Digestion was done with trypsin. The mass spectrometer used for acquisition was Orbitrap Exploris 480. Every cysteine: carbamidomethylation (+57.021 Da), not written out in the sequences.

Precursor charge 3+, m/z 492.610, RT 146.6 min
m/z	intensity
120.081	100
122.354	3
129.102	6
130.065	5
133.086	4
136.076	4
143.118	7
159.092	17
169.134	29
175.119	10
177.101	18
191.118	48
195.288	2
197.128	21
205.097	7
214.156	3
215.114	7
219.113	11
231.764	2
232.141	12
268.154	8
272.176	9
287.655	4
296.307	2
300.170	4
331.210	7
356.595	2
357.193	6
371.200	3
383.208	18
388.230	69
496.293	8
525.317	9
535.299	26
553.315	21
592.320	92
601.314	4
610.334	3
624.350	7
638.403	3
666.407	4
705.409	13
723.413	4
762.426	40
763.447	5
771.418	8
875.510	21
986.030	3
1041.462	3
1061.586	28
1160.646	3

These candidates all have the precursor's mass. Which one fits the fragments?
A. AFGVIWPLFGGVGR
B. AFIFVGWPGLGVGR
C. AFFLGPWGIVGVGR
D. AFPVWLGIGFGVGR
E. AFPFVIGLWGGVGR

D. Tally of matched b and y ions: 8 for A, 5 for B, 5 for C, 14 for D and 6 for E.

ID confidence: very strong
Matched peaks: [(120.081, "immonium F"), (159.092, "immonium W"), (169.134, "int PV-CO"), (175.119, "y1"), (177.101, "int GF-CO"), (191.118, "a2"), (197.128, "int PV"), (205.097, "int GF"), (215.114, "y2-NH3"), (219.113, "b2"), (232.141, "y2"), (268.154, "y5++"), (272.176, "int WL-CO"), (300.170, "int WL"), (331.210, "y3"), (357.193, "int WLG"), (371.200, "y4-NH3"), (383.208, "int PVW"), (388.230, "y4"), (496.293, "int PVWL"), (535.299, "y5"), (553.315, "int PVWLG"), (592.320, "y6"), (601.314, "b5"), (705.409, "y7"), (762.426, "y8"), (771.418, "b7"), (875.510, "y9"), (1061.586, "y10")]